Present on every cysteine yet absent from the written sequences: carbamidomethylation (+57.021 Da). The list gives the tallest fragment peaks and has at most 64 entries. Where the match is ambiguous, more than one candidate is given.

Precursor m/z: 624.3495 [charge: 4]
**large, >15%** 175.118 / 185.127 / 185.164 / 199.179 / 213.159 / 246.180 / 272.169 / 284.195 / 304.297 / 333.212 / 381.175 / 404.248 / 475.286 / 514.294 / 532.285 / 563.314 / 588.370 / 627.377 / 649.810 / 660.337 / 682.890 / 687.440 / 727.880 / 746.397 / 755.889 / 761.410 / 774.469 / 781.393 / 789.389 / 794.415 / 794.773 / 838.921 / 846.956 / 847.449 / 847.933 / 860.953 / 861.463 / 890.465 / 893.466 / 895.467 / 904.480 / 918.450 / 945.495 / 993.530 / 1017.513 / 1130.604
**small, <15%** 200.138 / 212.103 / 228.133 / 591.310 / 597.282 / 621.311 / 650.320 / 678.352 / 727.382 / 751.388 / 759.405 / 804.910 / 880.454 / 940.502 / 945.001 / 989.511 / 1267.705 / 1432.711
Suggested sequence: IVALNPNRDHPPEGPLSVLAASVK 99%
Calculated monoisotopic mass: 2493.3704 Da
Explained intensity: 58%
Bonds covered: 12 of 23
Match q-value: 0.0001
Residues whose order the peaks leave open: I1-V2, L4-H10, P11-E13, P15-L16, V23-K24
Fragment ions: 246.180 [y2], 333.212 [y3], 404.248 [y4], 475.286 [y5], 588.370 [y6], 687.440 [y7], 774.469 [y8], 682.890 [y14^2], 761.410 [y22^3], 213.159 [b2], 284.195 [b3], 1130.604 [b10], 727.382 [b13^2], 755.889 [b14^2], 860.953 [b16^2], 904.480 [b17^2], 895.467 [b17-H2O^2], 945.001 [b18-H2O^2], 945.495 [b18-NH3^2], 185.164 [a2], 185.127 [internal AL], 200.138 [internal LN-CO], 212.103 [internal NP], 228.133 [internal LN], 381.175 [internal PPEG], 591.310 [internal PPEGPL], 727.880 [b13^2+i]

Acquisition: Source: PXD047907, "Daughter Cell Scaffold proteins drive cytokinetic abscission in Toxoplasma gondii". This one is from Toxoplasma gondii GT1. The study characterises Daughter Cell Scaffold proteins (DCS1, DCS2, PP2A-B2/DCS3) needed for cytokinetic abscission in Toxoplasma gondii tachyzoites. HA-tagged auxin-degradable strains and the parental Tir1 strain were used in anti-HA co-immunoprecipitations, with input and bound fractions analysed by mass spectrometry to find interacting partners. Experimental condition: material: tachyzoites. Protease for the digest: trypsin. The instrument was Q Exactive.